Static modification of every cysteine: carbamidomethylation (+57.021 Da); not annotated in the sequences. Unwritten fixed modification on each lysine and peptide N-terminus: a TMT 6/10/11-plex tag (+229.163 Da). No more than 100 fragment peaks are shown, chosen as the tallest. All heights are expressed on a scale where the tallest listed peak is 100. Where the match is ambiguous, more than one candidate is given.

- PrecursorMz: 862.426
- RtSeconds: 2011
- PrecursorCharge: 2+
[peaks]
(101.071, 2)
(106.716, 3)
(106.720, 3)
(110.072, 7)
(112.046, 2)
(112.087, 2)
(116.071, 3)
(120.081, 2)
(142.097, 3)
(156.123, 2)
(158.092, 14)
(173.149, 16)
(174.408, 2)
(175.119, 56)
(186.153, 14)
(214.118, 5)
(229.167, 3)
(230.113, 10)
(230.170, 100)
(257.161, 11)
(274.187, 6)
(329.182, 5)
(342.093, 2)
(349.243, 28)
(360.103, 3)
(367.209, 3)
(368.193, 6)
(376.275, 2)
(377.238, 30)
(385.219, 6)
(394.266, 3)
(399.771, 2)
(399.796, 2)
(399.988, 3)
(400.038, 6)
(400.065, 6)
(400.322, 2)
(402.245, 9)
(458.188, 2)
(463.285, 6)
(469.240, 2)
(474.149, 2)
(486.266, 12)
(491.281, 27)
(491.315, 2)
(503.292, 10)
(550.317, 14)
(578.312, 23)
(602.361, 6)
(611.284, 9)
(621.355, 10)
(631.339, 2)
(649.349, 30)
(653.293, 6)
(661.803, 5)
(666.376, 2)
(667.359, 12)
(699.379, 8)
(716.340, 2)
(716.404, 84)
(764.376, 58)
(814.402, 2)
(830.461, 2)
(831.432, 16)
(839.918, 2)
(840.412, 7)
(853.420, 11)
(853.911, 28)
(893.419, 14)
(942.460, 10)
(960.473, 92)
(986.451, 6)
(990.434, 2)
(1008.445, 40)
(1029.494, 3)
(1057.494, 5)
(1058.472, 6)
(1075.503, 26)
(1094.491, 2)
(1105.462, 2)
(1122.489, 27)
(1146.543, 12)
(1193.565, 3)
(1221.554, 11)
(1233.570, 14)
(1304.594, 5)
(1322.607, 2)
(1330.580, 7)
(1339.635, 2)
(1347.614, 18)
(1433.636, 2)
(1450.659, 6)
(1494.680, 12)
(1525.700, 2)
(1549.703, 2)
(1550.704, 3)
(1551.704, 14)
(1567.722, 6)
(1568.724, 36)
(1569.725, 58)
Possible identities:
1) FNSAN(+0.98)EDNVTQVR, probability 99%
PTMs: deamidation on N5 | Formula: C69[13C]4H115N20[15N]O27 | Matched intensity: 77% | Bond coverage: 12 of 12 | Observed mass: 1722.837 Da | Order not fixed by the main ion series: none
Assigned peaks: 175.119 y1 +R, 274.187 y2 +V, 402.245 y3 +Q, 503.292 y4 +T, 602.361 y5 +V, 716.404 y6 +N, 831.432 y7 +D, 960.473 y8 +E, 1075.503 y9 +N(+0.98), 1146.543 y10 +A, 1233.570 y11 +S, 1347.614 y12 +N, 377.238 b1 +F, 491.281 b2 +N, 578.312 b3 +S, 649.349 b4 +A, 764.376 b5 +N(+0.98), 893.419 b6 +E, 1008.445 b7 +D, 1122.489 b8 +N, 1221.554 b9 +V, 1322.607 b10 +T, 1450.659 b11 +Q, 158.092 y1-NH3, 257.161 y2-NH3, 385.219 y3-NH3, 486.266 y4-NH3, 699.379 y6-NH3, 814.402 y7-NH3, 942.460 y8-H2O, 1057.494 y9-H2O, 1058.472 y9-NH3, 1330.580 y12-NH3, 631.339 b4-H2O, 990.434 b7-H2O, 1105.462 b8-NH3, 1304.594 b10-H2O, 1433.636 b11-NH3, 349.243 a1, 463.285 a2, 550.317 a3, 621.355 a4, 1094.491 a8, 1193.565 a9, 853.420 p-H2O++, 853.911 p-NH3++, 214.118 internal NV, 230.113 internal TQ, 329.182 internal VTQ, 342.093 internal N(+0.98)ED-H2O, 360.103 internal N(+0.98)ED, 458.188 internal EDNV, 474.149 internal N(+0.98)EDN, 101.071 immonium Q, 112.087 immonium R-NH3, 120.081 immonium F, 230.170 tag ion

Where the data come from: Organism of origin: Rattus norvegicus. Digestion: trypsin. Acquisition: HCD on Q Exactive.